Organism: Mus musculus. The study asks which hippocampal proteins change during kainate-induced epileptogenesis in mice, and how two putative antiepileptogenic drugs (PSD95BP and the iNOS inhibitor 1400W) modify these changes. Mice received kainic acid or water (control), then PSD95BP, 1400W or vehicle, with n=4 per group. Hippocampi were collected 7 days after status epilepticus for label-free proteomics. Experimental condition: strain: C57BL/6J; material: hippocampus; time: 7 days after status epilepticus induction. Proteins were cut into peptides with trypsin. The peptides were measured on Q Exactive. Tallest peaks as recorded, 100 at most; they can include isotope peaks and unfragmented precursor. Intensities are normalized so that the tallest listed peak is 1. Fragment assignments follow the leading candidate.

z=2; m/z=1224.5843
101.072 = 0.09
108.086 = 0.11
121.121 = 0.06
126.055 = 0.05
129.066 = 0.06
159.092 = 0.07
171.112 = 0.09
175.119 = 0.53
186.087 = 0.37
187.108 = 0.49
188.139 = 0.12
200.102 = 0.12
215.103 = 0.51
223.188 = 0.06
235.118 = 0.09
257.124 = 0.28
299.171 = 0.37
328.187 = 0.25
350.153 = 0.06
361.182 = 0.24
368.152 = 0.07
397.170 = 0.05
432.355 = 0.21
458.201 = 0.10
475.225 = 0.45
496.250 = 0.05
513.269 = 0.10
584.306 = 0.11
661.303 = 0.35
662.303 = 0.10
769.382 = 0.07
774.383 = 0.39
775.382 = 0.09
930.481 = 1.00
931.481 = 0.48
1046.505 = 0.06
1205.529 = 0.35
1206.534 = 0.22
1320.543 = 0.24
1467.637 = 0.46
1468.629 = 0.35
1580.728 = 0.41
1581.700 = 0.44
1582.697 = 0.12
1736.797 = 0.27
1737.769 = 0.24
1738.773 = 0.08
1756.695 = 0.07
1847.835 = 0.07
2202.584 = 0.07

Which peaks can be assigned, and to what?
- y1 +R, 175.119
- y3 +GE, 361.182
- y4 +N, 475.225
- y5 +W, 661.303
- y6 +L, 774.383
- y8 +GV, 930.481
- y10 +C(cam)D, 1205.529
- y11 +D, 1320.543
- y12 +F, 1467.637
- y13 +L, 1580.728
- y15 +GV, 1736.797
- b2 +DV, 215.103
- b3 +L, 328.187
- b5 +GQ, 513.269
- b6 +A, 584.306
- b8 +QG, 769.382
- y4-NH3, 458.201
- y16-NH3, 1847.835
- b5-NH3, 496.250
- a2, 187.108
- int(LG), 171.112
- int(GQ), 186.087
- int(QA), 200.102
- int(GQA), 257.124
- int(LGQ), 299.171
- Imm-Q, 101.072
- Imm-W, 159.092
- y5 isotope, 662.303
- y6 isotope, 775.382
- y8 isotope, 931.481
- y10 isotope, 1206.534
- y12 isotope, 1468.629

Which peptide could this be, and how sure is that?
DVLGQAQGVLFDC(cam)DGVLWNGER
P(correct): 0.99

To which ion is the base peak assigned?
The peak at m/z 930.481 is the ion y8, which here means the last 8 residues (GVLWNGER), charge 1+.

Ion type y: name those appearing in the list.
y1, y3, y4, y5, y6, y8, y10, y11, y12, y13 and y15.

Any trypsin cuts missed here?
Zero missed sites.

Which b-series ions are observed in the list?
b2, b3, b5, b6 and b8.